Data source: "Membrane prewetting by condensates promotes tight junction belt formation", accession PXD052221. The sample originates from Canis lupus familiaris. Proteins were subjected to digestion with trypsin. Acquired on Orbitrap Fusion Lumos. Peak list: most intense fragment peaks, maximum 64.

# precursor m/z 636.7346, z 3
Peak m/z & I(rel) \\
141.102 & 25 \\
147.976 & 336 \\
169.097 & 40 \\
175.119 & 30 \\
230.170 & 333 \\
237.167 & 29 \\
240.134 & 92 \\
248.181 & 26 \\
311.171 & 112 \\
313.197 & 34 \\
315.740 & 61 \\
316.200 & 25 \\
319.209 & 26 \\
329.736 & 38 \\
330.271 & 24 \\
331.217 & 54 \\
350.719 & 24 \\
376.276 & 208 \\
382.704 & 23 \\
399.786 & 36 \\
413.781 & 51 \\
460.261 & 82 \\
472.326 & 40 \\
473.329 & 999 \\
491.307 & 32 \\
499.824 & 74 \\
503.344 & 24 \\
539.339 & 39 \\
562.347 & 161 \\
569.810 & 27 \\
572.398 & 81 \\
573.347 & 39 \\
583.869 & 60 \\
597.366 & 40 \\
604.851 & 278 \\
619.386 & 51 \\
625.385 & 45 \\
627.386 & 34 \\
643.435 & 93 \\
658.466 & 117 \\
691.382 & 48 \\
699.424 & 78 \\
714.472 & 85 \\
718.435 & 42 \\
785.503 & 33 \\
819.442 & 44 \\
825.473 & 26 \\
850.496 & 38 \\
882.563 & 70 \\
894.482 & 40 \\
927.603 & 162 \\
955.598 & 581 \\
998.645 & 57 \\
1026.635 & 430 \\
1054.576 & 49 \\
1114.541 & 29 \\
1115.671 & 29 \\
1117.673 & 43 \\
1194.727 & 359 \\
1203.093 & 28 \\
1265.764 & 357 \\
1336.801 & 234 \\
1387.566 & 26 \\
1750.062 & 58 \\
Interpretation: (tmt)-AK(tmt)PAEAPAAAVPK(tmt) [0.99]
Theoretical neutral mass: 1907.1813 Da | Mass error: +0.4 ppm | Bonds covered: 10 of 12
Ion assignments:
- 141.10: int. PA-CO
- 169.10: int. PA
- 230.17: intact tag
- 237.17: y2^2
- 240.13: int. APA
- 311.17: int. APAA
- 329.74: b2^2
- 376.28: y1
- 413.78: b4^2
- 473.33: y2
- 562.35: b7^2
- 572.40: y3
- 643.44: y4
- 658.47: b2
- 714.47: y5
- 718.44: b11^2
- 785.50: y6
- 882.56: y7
- 927.60: a5
- 955.60: b5
- 998.65: a6
- 1026.64: b6
- 1194.73: b8
- 1265.76: b9
- 1336.80: b10